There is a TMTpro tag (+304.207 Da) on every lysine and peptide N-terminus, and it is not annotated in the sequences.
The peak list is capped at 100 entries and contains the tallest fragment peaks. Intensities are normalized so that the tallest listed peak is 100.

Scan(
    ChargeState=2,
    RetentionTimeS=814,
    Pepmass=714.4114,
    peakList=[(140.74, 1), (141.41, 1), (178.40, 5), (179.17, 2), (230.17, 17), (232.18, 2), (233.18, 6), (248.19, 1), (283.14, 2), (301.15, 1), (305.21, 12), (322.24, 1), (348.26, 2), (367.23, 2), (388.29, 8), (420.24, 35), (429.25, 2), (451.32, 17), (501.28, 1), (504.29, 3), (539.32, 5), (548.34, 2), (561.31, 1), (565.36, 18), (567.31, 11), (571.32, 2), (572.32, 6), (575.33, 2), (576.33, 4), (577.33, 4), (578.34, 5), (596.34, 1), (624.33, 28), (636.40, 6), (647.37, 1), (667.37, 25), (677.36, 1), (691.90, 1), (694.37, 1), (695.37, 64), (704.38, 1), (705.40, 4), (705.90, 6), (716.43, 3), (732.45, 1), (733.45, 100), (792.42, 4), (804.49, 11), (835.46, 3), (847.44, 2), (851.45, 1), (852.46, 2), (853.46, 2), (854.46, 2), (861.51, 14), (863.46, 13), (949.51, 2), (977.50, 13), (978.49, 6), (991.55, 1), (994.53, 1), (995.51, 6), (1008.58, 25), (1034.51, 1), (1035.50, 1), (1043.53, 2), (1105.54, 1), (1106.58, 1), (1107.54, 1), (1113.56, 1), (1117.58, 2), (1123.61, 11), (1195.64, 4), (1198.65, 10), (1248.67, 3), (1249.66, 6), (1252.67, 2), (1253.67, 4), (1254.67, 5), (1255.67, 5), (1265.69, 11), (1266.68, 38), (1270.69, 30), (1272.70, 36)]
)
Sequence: DFGAPANK [99%]
Modifications: only the fixed ones
Theoretical neutral mass: 1426.8066 Da
Error: +1.2 ppm
Share of listed intensity explained: 61%
Source protein: Small nuclear ribonucleoprotein Sm D1 (SMD1, Q02260)
Protein's organism: Saccharomyces cerevisiae
Peaks accounted for: [(283.14, "int(PAN)"), (305.21, "whole tag"), (367.23, "y4++"), (420.24, "b1+"), (451.32, "y1+"), (539.32, "a2+"), (548.34, "y2-NH3+"), (565.36, "y2+"), (567.31, "b2+"), (596.34, "a3+"), (624.33, "b3+"), (636.40, "y3+"), (667.37, "a4+"), (677.36, "b4-H2O+"), (695.37, "b4+"), (705.40, "precursor-H2O++"), (705.90, "precursor-NH3++"), (716.43, "y4-NH3+"), (733.45, "y4+"), (792.42, "b5+"), (804.49, "y5+"), (835.46, "a6+"), (861.51, "y6+"), (863.46, "b6+"), (949.51, "a7+"), (977.50, "b7+"), (991.55, "y7-NH3+"), (1008.58, "y7+")]

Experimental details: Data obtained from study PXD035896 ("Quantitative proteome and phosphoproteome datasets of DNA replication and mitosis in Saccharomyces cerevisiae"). This sample is of Saccharomyces cerevisiae origin. The study profiles proteome and phosphoproteome changes during S-phase progression and mitotic arrest in budding yeast. Triplicate cultures were synchronized in G1 with alpha factor and released into fresh medium (harvested at 30 and 40 min, early and late S-phase) or into nocodazole (harvested at 90 min, mitotic arrest). Samples were multiplexed with TMT isobaric tags. Experimental condition: strain: W303; material: cells; genotype: wild type; medium: YEPD (yeast extract, peptone, glucose); method: TMT isobaric labelling. Enzyme: trypsin. The technique used to fragment the peptides was HCD.